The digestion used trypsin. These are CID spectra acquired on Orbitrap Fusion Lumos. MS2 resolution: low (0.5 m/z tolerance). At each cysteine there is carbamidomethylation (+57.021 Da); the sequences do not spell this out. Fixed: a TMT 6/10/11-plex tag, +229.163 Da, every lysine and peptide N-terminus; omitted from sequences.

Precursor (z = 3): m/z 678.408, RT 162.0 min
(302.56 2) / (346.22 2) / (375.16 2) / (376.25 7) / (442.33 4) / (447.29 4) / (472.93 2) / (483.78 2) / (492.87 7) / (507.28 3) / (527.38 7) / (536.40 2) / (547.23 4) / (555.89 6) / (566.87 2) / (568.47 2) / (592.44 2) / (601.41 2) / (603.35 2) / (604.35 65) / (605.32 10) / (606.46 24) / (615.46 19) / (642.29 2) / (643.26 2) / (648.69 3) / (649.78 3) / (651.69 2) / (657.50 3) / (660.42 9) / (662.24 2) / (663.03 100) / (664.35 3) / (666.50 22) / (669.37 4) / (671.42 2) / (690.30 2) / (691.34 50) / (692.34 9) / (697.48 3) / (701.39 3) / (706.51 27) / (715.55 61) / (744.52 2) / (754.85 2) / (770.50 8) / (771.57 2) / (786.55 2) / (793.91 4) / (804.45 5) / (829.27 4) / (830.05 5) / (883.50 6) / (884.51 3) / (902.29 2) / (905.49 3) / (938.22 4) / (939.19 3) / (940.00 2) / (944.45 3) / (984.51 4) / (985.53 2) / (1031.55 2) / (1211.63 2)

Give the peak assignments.
y1	376.25
b7 2+	492.87
y2	507.28
b8-H2O 2+	527.38
b8 2+	536.40
b9-H2O 2+	555.89
y3	604.35
y3 M+1	605.32
b10-H2O 2+	606.46
b10 2+	615.46
b11-H2O 2+	663.03
b4	671.42
y4	691.34
y4 M+1	692.34
b12-H2O 2+	706.51
b12 2+	715.55
b5	770.50
b5 M+1	771.57
y5	804.45
b6	883.50
b6 M+1	884.51
y6	905.49
b7	984.51
b7 M+1	985.53

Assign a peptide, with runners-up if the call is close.
VQTIVLTSGTLSPMK, probability 0.99